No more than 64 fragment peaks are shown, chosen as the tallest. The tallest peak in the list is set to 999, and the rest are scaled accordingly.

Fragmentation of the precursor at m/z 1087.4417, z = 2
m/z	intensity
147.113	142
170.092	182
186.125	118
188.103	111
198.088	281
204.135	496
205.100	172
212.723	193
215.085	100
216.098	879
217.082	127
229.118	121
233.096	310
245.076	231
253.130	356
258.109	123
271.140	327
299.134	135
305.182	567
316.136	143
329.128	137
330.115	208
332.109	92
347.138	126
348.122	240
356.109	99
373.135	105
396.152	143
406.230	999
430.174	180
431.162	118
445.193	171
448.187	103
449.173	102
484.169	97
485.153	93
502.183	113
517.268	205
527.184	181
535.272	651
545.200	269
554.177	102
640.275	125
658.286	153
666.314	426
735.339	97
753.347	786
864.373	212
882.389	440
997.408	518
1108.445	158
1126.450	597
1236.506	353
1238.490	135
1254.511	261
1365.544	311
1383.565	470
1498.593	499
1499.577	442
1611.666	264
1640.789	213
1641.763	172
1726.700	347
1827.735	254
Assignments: [(147.113, "y1"), (186.125, "y2-H2O"), (188.103, "a3"), (198.088, "b3-H2O"), (204.135, "y2"), (205.100, "internal TM-CO"), (215.085, "internal TM-H2O"), (216.098, "b3"), (217.082, "internal TD"), (229.118, "internal DL"), (233.096, "internal TM"), (245.076, "internal DE"), (258.109, "internal EQ"), (305.182, "y3"), (329.128, "b4-H2O"), (332.109, "internal DES"), (347.138, "b4"), (348.122, "internal MTD"), (373.135, "internal DEQ"), (406.230, "y4"), (430.174, "b5-H2O"), (445.193, "internal TDLD"), (448.187, "b5"), (449.173, "internal TMTD"), (517.268, "y5-H2O"), (535.272, "y5"), (545.200, "b6-H2O"), (658.286, "b7-H2O"), (666.314, "y6"), (735.339, "y7-H2O"), (753.347, "y7"), (864.373, "y8-H2O"), (882.389, "y8"), (997.408, "y9"), (1108.445, "y10-H2O"), (1126.450, "y10"), (1236.506, "y11-H2O"), (1254.511, "y11"), (1365.544, "y12-H2O"), (1383.565, "y12"), (1498.593, "y13"), (1611.666, "y14"), (1726.700, "y15"), (1827.735, "y16")]
Top hit: GGTMTDLDEQEDESMETTGK (confidence 99%)
PTMs: none
Monoisotopic mass: 2172.8675 Da
Error: +0.6 ppm
Backbone bonds with an ion: 17 of 19
Protein match: SWI/SNF complex subunit SMARCC2 (SMARCC2, Q8TAQ2)
Location: 374-393
Species: Homo sapiens

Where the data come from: The sample comes from Homo sapiens. Dox induction 24 h, 50 µM biotin 1 h; RIPA lysis, streptavidin Sepharose pull-down, on-bead trypsin digest; nanoLC on Aurora C18 column, Q Exactive HF, DDA top-12. Recorded for this sample: material: cells; extract: streptavidin pull-down of biotinylated proteins. The peptides result from digestion with trypsin. Spectra from Q Exactive HF. Multiply charged fragments may be listed at their singly charged m/z, since the data were charge-deconvoluted.